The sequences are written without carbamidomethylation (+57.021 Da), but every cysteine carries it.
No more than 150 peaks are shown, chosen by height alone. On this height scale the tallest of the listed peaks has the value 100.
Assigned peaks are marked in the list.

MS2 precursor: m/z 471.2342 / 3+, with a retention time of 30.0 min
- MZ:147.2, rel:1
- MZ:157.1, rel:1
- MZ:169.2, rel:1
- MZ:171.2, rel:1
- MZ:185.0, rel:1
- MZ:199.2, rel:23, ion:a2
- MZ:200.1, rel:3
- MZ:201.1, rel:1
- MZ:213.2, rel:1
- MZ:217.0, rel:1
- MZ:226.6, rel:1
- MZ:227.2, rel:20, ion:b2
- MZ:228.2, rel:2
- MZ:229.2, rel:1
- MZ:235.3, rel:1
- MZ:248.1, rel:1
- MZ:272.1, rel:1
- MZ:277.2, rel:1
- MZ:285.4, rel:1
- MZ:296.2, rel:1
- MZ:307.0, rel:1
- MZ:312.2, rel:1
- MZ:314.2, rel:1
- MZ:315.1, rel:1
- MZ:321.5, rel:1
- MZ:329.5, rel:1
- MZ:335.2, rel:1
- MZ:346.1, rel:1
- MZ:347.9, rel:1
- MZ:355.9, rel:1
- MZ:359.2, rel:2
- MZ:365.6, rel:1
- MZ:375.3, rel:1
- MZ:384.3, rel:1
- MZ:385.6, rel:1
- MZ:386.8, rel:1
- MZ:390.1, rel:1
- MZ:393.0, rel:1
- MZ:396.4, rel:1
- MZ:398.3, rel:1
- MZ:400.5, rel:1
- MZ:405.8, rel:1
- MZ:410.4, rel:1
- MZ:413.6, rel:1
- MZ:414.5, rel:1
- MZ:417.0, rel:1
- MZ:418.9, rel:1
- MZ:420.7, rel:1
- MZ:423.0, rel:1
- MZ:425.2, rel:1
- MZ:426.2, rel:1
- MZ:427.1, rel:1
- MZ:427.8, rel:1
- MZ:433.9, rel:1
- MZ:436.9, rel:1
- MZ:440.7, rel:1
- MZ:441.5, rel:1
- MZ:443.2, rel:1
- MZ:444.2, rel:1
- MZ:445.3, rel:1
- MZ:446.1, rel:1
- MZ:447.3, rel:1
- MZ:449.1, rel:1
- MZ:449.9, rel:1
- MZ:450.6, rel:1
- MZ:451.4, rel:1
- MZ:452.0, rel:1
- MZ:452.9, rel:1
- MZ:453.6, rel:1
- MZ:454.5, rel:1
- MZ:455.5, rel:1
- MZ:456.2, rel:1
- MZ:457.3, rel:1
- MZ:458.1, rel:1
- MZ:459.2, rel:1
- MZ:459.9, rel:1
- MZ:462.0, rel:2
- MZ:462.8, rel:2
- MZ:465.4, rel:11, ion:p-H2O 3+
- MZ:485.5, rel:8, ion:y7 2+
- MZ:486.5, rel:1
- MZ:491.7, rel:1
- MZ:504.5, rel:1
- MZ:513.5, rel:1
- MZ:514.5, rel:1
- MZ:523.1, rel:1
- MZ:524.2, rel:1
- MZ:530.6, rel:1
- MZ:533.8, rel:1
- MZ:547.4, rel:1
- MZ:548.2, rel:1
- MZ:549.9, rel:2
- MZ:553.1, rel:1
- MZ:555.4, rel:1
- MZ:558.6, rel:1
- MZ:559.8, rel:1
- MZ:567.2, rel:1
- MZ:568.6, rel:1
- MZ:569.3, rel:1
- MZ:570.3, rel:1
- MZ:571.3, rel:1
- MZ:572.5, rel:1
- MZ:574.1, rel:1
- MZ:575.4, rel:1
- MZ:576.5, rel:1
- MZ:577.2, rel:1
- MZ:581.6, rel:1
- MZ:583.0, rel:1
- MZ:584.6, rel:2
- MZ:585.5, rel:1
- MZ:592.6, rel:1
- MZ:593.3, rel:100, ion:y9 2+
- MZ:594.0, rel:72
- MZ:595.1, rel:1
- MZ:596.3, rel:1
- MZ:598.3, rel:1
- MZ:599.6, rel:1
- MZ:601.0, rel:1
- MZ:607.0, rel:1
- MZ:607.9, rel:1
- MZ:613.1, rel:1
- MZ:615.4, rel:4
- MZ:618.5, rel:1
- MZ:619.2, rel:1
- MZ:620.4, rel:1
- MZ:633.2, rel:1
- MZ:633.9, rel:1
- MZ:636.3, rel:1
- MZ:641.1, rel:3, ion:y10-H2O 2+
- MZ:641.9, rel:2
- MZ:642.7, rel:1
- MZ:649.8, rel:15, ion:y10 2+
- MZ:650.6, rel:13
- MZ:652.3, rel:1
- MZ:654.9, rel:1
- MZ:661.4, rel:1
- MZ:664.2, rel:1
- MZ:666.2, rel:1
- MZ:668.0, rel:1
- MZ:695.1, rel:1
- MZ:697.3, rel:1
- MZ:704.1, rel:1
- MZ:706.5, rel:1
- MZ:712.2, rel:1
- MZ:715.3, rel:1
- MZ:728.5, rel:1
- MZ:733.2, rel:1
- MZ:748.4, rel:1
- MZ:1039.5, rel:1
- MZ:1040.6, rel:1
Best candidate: ILSEMRDQYEK
Confidence in the match: 0.90
PTMs: none
Calculated mass: 1410.6813 Da
Share of listed intensity explained: 53%
Bond coverage: 3 of 10
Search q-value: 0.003
Protein: Keratin, type I cytoskeletal 17 (Krt17, Q9QWL7)
Measured neutral mass: 1410.681 Da

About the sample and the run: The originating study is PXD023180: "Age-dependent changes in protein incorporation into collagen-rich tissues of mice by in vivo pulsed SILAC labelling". In terms of species, the sample is from Mus musculus. Sample conditions: treatment: pulsed SILAC heavy lysine diet. For digestion, trypsin was used. The fragmentation method was CID. Fragment tolerance: 0.5 m/z.